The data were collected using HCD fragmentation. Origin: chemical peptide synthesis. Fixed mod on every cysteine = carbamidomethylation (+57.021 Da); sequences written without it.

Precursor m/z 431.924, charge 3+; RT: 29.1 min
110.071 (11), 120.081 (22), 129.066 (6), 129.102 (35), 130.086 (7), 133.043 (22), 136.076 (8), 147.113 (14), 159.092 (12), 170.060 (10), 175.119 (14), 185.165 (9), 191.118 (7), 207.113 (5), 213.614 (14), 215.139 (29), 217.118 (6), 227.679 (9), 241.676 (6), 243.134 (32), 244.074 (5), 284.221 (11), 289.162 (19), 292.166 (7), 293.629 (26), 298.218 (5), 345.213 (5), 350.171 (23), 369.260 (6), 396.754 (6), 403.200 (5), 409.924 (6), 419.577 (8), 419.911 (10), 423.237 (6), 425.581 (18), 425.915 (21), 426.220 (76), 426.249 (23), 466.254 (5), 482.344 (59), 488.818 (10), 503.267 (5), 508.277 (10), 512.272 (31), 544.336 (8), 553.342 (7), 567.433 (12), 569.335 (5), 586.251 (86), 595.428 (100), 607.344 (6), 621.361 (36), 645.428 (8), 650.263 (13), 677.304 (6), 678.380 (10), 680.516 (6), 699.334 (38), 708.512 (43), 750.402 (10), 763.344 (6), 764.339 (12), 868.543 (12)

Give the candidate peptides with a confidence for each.
- LRVLILCHNR, 99%

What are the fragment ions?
{"imm(H)": 110.071, "imm(C(cam))": 133.043, "y1": 175.119, "y3++": 213.614, "b4++": 241.676, "y2": 289.162, "y4++": 293.629, "b5++": 298.218, "y5++": 350.171, "b3": 369.260, "parent-H2O+++": 425.915, "y3": 426.220, "parent-NH3+++": 426.249, "b4": 482.344, "a5": 567.433, "y4": 586.251, "b5": 595.428, "a6": 680.516, "y5": 699.334, "b6": 708.512, "b7": 868.543}

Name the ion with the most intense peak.
mz=595.428; ion=b5; description=the first 5 residues (LRVLI), charge 1+

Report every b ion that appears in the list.
b3, b4, b5, b6 and b7.

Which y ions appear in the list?
y1, y2, y3, y4 and y5.